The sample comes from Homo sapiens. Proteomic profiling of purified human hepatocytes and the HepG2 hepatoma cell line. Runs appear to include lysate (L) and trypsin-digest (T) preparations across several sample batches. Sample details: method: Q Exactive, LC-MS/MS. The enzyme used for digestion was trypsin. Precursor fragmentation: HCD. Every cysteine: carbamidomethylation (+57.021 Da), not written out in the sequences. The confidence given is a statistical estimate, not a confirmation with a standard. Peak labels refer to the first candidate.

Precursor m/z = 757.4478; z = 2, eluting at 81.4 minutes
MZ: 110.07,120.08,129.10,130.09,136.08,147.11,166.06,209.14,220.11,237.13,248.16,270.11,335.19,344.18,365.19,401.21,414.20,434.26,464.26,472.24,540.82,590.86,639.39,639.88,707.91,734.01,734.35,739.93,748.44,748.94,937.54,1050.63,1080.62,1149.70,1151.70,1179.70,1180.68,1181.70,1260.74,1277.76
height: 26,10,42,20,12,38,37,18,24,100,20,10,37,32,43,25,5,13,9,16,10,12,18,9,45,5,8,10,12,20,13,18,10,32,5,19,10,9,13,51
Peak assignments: b2 at 237.13, y11 at 1277.76, y12^2 at 707.91, b3 at 365.19, y1-H2O at 129.10, y1 at 147.11, y3 at 335.19, y10 at 1149.70, imm H at 110.07, y2 at 248.16, y1-NH3 at 130.09, parent-NH3^2 at 748.94, b10 at 1179.70, y11^2 at 639.39, y9 at 1050.63, a2 at 209.14, y4 at 434.26, y8 at 937.54, y11-NH3 at 1260.74, parent-H2O^2 at 748.44, imm Y at 136.08, b9^2 at 540.82, b9 at 1080.62, b4 at 464.26
Shortlist:
- VHQVLYRALVSTK [0.99]
Modified residues: none; Error: +2.2 ppm; Explained intensity: 74%; From protein: Thiosulfate sulfurtransferase (TST, Q16762); Location: 2-14; Species: Homo sapiens; Neutral mass: 1512.881 Da; Order taken from the database: Y6-L9